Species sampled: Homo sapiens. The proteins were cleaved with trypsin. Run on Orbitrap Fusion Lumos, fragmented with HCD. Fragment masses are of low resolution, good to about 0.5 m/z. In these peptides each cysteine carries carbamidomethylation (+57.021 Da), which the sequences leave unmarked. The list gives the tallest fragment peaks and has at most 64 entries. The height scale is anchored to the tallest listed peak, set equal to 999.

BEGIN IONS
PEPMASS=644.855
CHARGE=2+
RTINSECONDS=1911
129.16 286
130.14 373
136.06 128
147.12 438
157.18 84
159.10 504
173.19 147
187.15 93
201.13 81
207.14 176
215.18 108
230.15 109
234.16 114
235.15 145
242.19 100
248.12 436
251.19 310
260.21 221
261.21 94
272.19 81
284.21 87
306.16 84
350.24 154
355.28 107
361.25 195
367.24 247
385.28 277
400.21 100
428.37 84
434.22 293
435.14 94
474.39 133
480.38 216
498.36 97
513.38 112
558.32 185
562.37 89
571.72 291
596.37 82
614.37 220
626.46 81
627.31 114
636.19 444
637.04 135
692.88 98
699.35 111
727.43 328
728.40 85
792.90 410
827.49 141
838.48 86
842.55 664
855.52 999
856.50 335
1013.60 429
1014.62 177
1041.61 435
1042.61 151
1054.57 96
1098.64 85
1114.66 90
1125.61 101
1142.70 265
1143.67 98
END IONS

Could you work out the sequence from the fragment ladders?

For the precursor at m/z 644.855 in charge state 2+, the neutral mass is 1287.695 Da.

y ladder from the C-terminus, baseline water + proton = 19.018:
y1 147.12: +128.10 = K/Q
y2 248.12: +101.00 = T
y3 434.22: +186.10 = W
y4 562.37: +128.15 = K/Q
Subtract the last y ion from the whole peptide (MH+): 726.33 = a gap, not read here

Stepping through the b ions from the N-terminus, beginning from a proton (1.007):
b? 400.21: +399.20 = a gap, not read here
b? 513.38: +113.17 = L/I
b? 614.37: +100.99 = T
b? 727.43: +113.06 = L/I
b? 855.52: +128.09 = K/Q
b? 1041.61: +186.09 = W
b? 1142.70: +101.09 = T
The last b ion falls 127.99 short of MH+ minus water, which corresponds to K/Q

What the steps support is [399.20 Da]LTL(K/Q)WT(K/Q); they leave the rest open. Mass does not tell L from I, so L stands for either.

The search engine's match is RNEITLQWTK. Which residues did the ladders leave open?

RNE weighs 399.187, for the gap of 399.20.
The peptide's calculated mass is 1287.694 Da.

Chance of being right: 99%
Fragment matches: 129.16 a1 or y1-H2O, 130.14 y1-NH3, 147.12 y1, 159.10 immonium W, 230.15 y2-H2O, 248.12 y2, 400.21 b3, 428.37 b7^2, 434.22 y3, 435.14 y3 isotope, 513.38 b4, 562.37 y4, 596.37 b5-H2O, 614.37 b5, 636.19 precursor-H2O^2, 727.43 b6, 728.40 b6 isotope, 827.49 a7, 838.48 b7-NH3, 855.52 b7, 856.50 b7 isotope, 1041.61 b8, 1042.61 b8 isotope, 1114.66 y9-H2O or a9, 1125.61 b9-NH3, 1142.70 b9, 1143.67 b9 isotope